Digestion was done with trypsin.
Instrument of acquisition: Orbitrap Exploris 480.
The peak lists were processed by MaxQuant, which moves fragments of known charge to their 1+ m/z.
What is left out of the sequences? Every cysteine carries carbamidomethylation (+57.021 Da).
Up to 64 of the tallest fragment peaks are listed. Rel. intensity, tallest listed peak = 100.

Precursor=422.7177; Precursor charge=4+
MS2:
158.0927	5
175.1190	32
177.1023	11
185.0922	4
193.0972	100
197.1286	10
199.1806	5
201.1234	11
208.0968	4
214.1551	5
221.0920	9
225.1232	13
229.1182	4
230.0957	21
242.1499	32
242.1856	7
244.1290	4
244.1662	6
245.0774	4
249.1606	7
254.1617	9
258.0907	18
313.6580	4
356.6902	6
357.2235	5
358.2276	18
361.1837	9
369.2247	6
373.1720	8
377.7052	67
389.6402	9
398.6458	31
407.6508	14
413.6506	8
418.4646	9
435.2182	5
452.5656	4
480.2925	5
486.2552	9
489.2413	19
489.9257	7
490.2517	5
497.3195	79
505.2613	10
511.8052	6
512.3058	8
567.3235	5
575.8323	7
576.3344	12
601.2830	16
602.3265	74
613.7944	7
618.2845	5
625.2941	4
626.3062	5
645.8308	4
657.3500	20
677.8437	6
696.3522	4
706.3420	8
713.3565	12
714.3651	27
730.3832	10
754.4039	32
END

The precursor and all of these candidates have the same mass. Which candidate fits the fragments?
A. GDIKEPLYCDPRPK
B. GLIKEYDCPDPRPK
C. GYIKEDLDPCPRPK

Final answer: C, GYIKEDLDPCPRPK. b and y ions matched: 3 for A, 4 for B and 12 for C.

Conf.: 99%
Ions assigned: {"y2": 244.1662, "y4": 497.3195, "y4²⁺": 249.1606, "y5": 657.3500, "y6": 754.4039, "y6²⁺": 377.7052, "y7²⁺": 435.2182, "y10²⁺": 613.7944, "y11²⁺": 677.8437, "y12³⁺": 489.9257, "b2": 221.0920, "b6": 706.3420, "y4-NH3": 480.2925, "a2": 193.0972, "precursor-NH3⁴⁺": 418.4646, "internal-KED": 373.1720, "internal-IKED": 486.2552}